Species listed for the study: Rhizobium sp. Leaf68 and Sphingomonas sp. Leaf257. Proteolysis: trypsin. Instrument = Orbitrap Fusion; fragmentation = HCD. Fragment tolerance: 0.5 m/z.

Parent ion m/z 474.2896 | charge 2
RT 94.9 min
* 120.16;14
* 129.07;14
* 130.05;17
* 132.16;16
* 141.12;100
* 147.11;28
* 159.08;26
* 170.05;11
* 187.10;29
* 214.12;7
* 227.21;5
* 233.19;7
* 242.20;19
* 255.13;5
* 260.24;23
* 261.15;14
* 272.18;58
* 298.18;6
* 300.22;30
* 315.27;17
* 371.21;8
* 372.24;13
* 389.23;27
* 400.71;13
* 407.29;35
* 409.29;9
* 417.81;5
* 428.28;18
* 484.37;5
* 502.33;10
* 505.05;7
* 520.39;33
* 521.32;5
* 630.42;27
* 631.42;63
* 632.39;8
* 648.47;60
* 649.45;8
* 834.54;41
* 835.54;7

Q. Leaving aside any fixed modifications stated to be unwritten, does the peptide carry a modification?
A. No modifications to list.

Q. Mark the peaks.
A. 147.11 y1, 260.24 y2, 407.29 y3, 520.39 y4, 648.47 y5, 834.54 y6, 417.81 y6^2+, 300.22 b2, 428.28 b3, 129.07 y1-H2O, 130.05 y1-NH3, 242.20 y2-H2O, 389.23 y3-H2O, 502.33 y4-H2O, 630.42 y5-H2O, 631.42 y5-NH3, 272.18 a2, 120.16 imm(F), 159.08 imm(W), 521.32 y4 isotope, 632.39 y5-NH3 isotope, 649.45 y5 isotope, 835.54 y6 isotope

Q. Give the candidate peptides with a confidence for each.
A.
- LWQLFLK (almost certain)

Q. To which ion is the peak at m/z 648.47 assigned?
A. Identity of m/z 648.47: y5 - the last 5 residues (QLFLK), charge 1+.

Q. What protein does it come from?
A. DNA polymerase III subunit gamma/tau (dnaX, A0ABU5LRI1, Sphingomonas sanguinis), residues 356 to 362.

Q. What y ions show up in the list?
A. y1, y2, y3, y4, y5 and y6.

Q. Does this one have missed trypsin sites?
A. No site was missed.